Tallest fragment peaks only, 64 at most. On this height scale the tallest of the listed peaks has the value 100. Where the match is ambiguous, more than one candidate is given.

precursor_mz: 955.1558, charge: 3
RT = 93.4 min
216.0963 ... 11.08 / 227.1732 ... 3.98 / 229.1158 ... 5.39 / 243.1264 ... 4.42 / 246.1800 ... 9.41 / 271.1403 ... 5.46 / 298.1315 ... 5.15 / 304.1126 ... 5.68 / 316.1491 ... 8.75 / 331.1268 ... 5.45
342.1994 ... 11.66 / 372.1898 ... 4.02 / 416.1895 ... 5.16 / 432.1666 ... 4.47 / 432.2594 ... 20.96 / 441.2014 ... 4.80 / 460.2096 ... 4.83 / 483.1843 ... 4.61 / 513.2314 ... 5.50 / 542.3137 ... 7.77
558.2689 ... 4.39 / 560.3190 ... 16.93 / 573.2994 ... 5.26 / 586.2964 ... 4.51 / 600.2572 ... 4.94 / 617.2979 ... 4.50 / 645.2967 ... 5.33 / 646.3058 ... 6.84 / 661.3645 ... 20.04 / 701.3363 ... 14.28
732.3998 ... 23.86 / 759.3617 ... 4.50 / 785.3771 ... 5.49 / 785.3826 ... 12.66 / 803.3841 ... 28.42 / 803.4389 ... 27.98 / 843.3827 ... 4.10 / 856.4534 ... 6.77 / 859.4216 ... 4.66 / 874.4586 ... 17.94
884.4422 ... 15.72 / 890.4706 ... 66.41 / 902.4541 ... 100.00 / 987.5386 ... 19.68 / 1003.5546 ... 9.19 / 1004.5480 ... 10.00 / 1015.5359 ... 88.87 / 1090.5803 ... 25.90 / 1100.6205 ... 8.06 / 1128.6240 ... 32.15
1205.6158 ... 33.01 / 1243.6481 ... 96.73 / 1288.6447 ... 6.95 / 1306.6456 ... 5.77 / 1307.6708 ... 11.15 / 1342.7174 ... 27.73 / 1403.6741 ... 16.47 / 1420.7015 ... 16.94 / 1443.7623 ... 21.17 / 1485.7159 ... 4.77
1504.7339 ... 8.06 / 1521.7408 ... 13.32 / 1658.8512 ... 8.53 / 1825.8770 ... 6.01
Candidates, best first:
1) TSDRLETVILDVTNTDSISAATQWVK | 0.99
PTMs: none | Elemental formula: C123H203N33O45 | Monoisotopic mass: 2862.4611 Da | Precursor mass error: -5.4 ppm | Observed mass: 2862.446 Da | Order taken from the database: T1-D3, E6-T7, N14-T15, V25-K26
Marked peaks:
216.0963 ... 11.08 [internal-TN] / 227.1732 ... 3.98 [internal-IL] / 229.1158 ... 5.39 [internal-LD] / 243.1264 ... 4.42 [unknown] / 246.1800 ... 9.41 [y2+] / 271.1403 ... 5.46 [unknown] / 298.1315 ... 5.15 [unknown] / 304.1126 ... 5.68 [b3+] / 316.1491 ... 8.75 [internal-DVT] / 331.1268 ... 5.45 [unknown]
342.1994 ... 11.66 [internal-ILD] / 372.1898 ... 4.02 [unknown] / 416.1895 ... 5.16 [internal-TQW] / 432.1666 ... 4.47 [unknown] / 432.2594 ... 20.96 [y3+] / 441.2014 ... 4.80 [unknown] / 460.2096 ... 4.83 [b4+] / 483.1843 ... 4.61 [unknown] / 513.2314 ... 5.50 [unknown] / 542.3137 ... 7.77 [unknown]
558.2689 ... 4.39 [unknown] / 560.3190 ... 16.93 [y4+] / 573.2994 ... 5.26 [b5+] / 586.2964 ... 4.51 [unknown] / 600.2572 ... 4.94 [unknown] / 617.2979 ... 4.50 [unknown] / 645.2967 ... 5.33 [unknown] / 646.3058 ... 6.84 [unknown] / 661.3645 ... 20.04 [y5+] / 701.3363 ... 14.28 [unknown]
732.3998 ... 23.86 [y6+] / 759.3617 ... 4.50 [unknown] / 785.3771 ... 5.49 [b7-H2O+] / 785.3826 ... 12.66 [unknown] / 803.3841 ... 28.42 [b7+] / 803.4389 ... 27.98 [y7+] / 843.3827 ... 4.10 [unknown] / 856.4534 ... 6.77 [unknown] / 859.4216 ... 4.66 [y16-H2O++] / 874.4586 ... 17.94 [a8+]
884.4422 ... 15.72 [b8-H2O+] / 890.4706 ... 66.41 [y8+] / 902.4541 ... 100.00 [b8+] / 987.5386 ... 19.68 [a9+] / 1003.5546 ... 9.19 [y9+] / 1004.5480 ... 10.00 [unknown] / 1015.5359 ... 88.87 [b9+] / 1090.5803 ... 25.90 [y10+] / 1100.6205 ... 8.06 [a10+] / 1128.6240 ... 32.15 [b10+]
1205.6158 ... 33.01 [y11+] / 1243.6481 ... 96.73 [b11+] / 1288.6447 ... 6.95 [y12-H2O+] / 1306.6456 ... 5.77 [unknown] / 1307.6708 ... 11.15 [unknown] / 1342.7174 ... 27.73 [b12+] / 1403.6741 ... 16.47 [y13-NH3+] / 1420.7015 ... 16.94 [y13+] / 1443.7623 ... 21.17 [b13+] / 1485.7159 ... 4.77 [unknown]
1504.7339 ... 8.06 [y14-NH3+] / 1521.7408 ... 13.32 [y14+] / 1658.8512 ... 8.53 [b15+] / 1825.8770 ... 6.01 [unknown]

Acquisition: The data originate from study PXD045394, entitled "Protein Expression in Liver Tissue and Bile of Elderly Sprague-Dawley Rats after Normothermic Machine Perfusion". Derived from Rattus norvegicus. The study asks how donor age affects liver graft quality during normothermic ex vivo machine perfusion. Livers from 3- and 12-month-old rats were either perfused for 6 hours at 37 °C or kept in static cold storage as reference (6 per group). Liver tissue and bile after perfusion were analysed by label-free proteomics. Experimental condition: strain: Sprague-Dawley; material: liver tissue. Digest: trypsin. The mass spectrometer used for acquisition was impact II.